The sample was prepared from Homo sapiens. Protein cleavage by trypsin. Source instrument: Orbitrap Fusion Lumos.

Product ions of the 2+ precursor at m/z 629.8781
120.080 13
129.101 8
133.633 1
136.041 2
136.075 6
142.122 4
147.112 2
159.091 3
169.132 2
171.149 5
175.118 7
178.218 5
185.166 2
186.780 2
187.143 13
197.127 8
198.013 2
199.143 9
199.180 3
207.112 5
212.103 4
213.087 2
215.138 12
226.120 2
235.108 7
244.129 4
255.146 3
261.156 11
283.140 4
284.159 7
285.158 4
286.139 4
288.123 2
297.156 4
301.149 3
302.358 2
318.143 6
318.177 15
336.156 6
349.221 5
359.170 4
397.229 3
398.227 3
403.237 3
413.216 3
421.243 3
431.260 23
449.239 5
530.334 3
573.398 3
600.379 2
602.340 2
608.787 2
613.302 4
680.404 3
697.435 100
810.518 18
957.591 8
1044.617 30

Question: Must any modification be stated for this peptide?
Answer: No modification to report.

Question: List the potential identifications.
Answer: LTSFLPAQLLR, probability 99%

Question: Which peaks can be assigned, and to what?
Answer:
| m/z | ion |
|---|---|
| 697.44 | y_6 |
| 1044.62 | y_9 |
| 810.52 | y_7 |
| 120.08 | immonium F |
| 187.14 | a_2 |
| 215.14 | b_2 |
| 957.59 | y_8 |
| 197.13 | b_2-H2O |
| 235.11 | int. SF |
| 284.16 | b_3-H2O |
| 175.12 | y_1 |
| 336.16 | int. TSF |
| 318.14 | int. TSF-H2O |
| 349.22 | y_6^2 |
| 207.11 | int. SF-CO |
| 449.24 | b_4 |
| 297.16 | int. PAQ |
| 421.24 | a_4 |
| 680.40 | y_6-NH3 |
| 600.38 | y_5 |

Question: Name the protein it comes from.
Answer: Amino acid transporter heavy chain SLC3A2 (SLC3A2, P08195), residues 441 to 451.

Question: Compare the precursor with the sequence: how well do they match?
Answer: Using the theoretical m/z of 629.8795, one obtains an error of -2.3 ppm.